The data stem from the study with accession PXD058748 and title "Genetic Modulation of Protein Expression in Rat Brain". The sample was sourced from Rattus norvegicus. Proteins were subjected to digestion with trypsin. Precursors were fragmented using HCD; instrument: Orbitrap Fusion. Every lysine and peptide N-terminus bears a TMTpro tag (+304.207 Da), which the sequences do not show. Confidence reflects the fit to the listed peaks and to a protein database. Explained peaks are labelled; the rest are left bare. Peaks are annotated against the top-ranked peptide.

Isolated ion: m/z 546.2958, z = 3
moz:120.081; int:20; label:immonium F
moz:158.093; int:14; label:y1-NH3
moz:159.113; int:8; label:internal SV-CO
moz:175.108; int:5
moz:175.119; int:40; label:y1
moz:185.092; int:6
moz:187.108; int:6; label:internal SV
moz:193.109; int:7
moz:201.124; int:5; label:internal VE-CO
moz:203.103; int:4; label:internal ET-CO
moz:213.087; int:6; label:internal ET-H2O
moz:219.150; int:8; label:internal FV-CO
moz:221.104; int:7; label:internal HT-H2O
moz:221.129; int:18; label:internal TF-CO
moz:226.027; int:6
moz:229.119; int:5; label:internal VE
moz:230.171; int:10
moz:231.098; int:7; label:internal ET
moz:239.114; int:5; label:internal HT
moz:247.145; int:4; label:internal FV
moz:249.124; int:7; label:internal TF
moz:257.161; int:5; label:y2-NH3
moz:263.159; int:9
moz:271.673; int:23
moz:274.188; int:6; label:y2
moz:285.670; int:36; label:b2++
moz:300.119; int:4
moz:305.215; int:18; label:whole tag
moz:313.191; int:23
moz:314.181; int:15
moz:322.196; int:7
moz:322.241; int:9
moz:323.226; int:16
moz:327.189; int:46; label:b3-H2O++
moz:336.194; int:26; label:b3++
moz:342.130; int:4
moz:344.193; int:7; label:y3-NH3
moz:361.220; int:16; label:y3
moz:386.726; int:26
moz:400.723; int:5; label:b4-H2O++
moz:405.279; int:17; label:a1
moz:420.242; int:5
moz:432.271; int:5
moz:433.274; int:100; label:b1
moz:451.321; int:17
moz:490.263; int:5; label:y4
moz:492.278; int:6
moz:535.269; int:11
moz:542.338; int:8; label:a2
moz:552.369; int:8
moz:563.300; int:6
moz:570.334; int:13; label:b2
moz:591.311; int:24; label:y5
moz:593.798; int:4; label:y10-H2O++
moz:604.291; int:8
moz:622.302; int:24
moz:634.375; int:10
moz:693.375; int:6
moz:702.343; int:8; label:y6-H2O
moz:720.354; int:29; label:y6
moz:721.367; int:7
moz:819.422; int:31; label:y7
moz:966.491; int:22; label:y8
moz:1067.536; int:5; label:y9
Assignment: QHTFVETESVR
Confidence: 99%
Elemental formula: C65[13C]7H114N18[15N]2O23
Calculated monoisotopic mass: 1635.8541 Da
Precursor mass error: +7.0 ppm
Matched intensity: 68%
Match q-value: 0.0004
Protein match: Coatomer subunit delta (Arcn1, Q66H80)
Residues: 45-55
Taxon: Rattus norvegicus
Order not shown by the fragments: none